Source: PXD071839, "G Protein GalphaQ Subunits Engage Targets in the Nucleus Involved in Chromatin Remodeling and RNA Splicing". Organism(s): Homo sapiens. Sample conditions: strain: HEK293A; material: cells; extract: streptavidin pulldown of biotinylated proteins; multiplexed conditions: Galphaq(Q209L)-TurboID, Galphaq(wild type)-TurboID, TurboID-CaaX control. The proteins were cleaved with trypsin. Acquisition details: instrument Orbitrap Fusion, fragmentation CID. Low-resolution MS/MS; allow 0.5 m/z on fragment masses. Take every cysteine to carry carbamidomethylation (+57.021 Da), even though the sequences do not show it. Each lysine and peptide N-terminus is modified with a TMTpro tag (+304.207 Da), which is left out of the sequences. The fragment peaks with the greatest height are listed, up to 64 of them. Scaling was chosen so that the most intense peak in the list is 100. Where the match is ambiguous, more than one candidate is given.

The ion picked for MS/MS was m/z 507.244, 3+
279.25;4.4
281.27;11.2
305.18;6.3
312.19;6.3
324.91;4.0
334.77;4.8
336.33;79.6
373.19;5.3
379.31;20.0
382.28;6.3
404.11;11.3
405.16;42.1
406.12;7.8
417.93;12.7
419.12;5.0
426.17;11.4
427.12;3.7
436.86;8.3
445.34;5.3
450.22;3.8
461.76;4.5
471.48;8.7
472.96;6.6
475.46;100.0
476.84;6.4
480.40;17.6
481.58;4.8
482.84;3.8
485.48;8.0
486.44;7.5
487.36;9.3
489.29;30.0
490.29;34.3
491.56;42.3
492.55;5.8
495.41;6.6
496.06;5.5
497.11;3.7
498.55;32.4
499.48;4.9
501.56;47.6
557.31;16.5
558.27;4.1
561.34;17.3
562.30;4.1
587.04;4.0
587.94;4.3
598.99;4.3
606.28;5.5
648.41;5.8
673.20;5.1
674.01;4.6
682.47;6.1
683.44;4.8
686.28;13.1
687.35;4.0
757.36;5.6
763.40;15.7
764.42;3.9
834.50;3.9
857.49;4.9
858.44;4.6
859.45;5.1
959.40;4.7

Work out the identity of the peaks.
281.27: b3(2+), 312.19: y2, 379.31: y6(2+), 417.93: b6(2+), 426.17: y3, 427.12: y3 iso1, 436.86: y7(2+), 480.40: y8(2+), 490.29: b2, 501.56: parent-H2O(3+), 557.31: y4, 558.27: y4 iso1, 561.34: b3, 562.30: b3 iso1, 648.41: b4, 686.28: y5, 687.35: y5 iso1, 757.36: y6, 763.40: b5, 764.42: b5 iso1, 834.50: b6, 959.40: y8

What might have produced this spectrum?
NAASDAEMNHR [confident, 99%]

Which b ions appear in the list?
b2, b3, b4, b5 and b6.